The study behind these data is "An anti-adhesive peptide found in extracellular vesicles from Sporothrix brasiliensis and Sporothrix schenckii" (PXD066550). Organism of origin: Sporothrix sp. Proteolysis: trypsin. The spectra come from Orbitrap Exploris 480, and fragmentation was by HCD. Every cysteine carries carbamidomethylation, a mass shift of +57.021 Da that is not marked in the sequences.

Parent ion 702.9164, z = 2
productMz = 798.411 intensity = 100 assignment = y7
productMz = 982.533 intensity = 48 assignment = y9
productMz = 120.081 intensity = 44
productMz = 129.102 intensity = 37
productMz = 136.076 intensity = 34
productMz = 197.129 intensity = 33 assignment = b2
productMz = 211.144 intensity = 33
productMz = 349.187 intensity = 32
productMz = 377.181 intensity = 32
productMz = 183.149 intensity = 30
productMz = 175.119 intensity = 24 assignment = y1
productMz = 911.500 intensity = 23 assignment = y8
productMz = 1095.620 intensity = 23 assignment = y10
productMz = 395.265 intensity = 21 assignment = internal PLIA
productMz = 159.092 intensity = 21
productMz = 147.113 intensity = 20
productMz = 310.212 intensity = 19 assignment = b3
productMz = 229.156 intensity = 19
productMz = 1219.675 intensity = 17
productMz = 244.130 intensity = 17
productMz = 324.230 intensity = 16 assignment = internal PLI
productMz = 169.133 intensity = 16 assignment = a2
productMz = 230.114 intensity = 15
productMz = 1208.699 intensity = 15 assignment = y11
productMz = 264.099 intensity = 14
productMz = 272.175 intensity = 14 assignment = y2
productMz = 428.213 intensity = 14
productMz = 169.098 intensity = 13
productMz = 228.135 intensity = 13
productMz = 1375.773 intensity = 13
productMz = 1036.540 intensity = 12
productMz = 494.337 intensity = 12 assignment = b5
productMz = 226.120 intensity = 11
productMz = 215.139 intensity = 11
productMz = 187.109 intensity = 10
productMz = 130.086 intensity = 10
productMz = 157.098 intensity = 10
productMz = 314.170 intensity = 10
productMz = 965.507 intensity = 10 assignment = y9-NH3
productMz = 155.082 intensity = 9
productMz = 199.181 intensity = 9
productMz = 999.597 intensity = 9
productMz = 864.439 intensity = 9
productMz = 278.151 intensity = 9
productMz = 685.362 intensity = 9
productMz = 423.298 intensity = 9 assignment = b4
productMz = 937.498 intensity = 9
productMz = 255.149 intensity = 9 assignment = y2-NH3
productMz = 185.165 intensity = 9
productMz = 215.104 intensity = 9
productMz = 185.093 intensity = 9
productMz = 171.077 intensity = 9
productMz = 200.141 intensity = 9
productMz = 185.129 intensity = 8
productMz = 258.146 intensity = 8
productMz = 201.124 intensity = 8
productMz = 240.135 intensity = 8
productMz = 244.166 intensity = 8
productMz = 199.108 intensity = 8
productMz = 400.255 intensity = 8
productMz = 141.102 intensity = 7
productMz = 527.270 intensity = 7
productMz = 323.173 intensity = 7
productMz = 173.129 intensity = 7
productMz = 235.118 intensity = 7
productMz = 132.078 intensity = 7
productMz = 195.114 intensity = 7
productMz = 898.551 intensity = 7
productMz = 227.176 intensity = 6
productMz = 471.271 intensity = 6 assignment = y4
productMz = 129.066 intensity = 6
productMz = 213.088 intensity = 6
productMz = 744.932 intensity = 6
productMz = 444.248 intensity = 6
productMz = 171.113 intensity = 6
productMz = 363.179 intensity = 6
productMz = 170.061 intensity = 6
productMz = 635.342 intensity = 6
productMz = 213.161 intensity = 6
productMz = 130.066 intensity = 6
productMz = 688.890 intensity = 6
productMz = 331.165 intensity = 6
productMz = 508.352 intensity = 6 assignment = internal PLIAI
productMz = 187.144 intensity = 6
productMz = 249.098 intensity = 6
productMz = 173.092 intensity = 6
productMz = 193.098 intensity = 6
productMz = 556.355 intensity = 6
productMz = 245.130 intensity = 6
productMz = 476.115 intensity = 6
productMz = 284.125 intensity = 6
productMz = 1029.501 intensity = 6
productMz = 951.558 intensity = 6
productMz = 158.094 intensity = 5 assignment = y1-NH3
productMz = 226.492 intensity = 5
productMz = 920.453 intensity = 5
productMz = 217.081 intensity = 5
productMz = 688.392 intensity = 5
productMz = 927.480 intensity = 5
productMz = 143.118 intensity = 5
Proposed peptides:
#1 VPLIAIPTEQAPR [0.99]
Modifications: none; Monoisotopic mass: 1403.8136 Da; Error: +3.3 ppm; Explained intensity: 32%; Bond coverage: 8 of 12; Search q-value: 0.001; Precursor neutral mass: 1403.818 Da; Residues whose order the peaks leave open: V1-P2, P7-E9, Q10-A11